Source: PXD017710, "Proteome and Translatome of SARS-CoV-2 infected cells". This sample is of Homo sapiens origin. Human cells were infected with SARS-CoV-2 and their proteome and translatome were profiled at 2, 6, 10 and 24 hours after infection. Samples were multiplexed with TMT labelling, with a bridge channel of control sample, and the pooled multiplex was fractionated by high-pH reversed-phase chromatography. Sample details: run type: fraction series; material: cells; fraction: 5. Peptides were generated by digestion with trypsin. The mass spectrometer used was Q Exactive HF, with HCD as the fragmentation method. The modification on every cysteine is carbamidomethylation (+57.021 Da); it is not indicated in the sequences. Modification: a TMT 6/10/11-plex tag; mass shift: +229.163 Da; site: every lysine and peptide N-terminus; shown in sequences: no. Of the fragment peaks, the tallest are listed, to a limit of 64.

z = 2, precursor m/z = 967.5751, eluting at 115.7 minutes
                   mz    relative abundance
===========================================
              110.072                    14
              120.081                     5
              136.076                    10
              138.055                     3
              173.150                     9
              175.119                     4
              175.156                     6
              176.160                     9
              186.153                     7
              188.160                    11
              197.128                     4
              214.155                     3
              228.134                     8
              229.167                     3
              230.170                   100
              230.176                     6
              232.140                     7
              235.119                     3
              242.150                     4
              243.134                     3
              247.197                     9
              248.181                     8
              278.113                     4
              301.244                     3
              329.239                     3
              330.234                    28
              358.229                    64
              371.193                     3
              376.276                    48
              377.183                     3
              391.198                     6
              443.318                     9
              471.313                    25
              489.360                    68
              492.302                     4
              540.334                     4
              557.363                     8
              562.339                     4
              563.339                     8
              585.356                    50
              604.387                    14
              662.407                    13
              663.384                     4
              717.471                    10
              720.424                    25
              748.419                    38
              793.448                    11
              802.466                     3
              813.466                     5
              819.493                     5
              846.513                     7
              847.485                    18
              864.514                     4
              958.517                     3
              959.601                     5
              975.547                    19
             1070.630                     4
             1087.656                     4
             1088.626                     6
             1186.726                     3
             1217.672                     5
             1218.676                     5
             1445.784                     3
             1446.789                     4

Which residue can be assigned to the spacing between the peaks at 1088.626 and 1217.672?
It works out to 129.046, which fits glutamate (E) (residue mass 129.043).

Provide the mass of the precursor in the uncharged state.
Evaluating 2 × (m/z − 1.00728) gives 1933.136 Da.

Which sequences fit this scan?
1) QLNYVQLEIDIK (firm)

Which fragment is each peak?
- imm(Y), 136.08
- internal-QL-CO, 214.16
- internal-LN, 228.13
- intact tag, 230.17
- internal-QL, 242.15
- internal-LE, 243.13
- internal-NY, 278.11
- a1, 330.23
- b1, 358.23
- internal-QLE, 371.19
- y1, 376.28
- internal-NYV, 377.18
- internal-LNY, 391.20
- a2, 443.32
- b2, 471.31
- y2, 489.36
- a3, 557.36
- b3, 585.36
- y3, 604.39
- y4, 717.47
- a4, 720.42
- b4, 748.42
- a5, 819.49
- y5, 846.51
- b5, 847.49
- b6-NH3, 958.52
- y6, 959.60
- b6, 975.55
- y7, 1087.66
- b7, 1088.63
- y8, 1186.73
- b8, 1217.67
- b8 13C, 1218.68
- b10, 1445.78
- b10 13C, 1446.79

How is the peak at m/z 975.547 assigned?
Peak m/z 975.547 -> b6: the first 6 residues (QLNYVQ), charge 1+.

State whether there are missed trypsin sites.
There are none.

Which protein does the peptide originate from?
Twinfilin-1 (TWF1, Q12792), residues 197 to 208.